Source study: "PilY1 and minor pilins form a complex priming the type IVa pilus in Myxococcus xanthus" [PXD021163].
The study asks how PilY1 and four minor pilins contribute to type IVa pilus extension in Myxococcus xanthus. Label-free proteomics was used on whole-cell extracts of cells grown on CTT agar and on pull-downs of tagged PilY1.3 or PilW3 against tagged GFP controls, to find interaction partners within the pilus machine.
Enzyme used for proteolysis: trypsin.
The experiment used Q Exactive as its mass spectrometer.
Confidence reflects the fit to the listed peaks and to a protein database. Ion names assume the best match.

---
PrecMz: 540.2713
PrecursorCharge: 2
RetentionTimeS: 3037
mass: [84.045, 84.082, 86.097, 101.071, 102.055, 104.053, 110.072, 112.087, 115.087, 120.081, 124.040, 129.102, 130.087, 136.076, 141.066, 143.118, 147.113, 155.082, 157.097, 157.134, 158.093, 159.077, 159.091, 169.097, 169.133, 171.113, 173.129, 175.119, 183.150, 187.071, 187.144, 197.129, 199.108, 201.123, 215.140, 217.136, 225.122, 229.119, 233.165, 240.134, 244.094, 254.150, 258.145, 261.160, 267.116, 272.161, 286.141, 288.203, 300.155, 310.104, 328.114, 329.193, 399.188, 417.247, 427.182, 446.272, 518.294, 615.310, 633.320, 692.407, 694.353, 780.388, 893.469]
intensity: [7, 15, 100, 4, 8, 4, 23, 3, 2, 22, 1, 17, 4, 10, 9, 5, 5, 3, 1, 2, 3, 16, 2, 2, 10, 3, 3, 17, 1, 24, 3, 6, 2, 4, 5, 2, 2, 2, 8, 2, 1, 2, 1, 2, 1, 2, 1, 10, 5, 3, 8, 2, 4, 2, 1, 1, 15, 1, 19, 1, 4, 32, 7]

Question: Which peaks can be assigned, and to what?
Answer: 175.119 [y1], 288.203 [y2], 417.247 [y3], 518.294 [y4], 633.320 [y5], 780.388 [y6], 893.469 [y7], 187.071 [b2], 300.155 [b3], 158.093 [y1-NH3], 615.310 [y5-H2O], 159.077 [a2], 272.161 [a3], 233.165 [IF-CO internal], 261.160 [IF internal], 84.045 [imm. E-H2O], 86.097 [imm. L/I], 102.055 [imm. E], 112.087 [imm. R-NH3], 120.081 [imm. F]

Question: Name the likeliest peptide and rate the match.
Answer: GEIFDTELR
Estimated confidence: secure

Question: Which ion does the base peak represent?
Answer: The peak at m/z 86.097 is imm. L/I: the immonium ion of leucine or isoleucine.

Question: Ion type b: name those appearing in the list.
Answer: b2 and b3.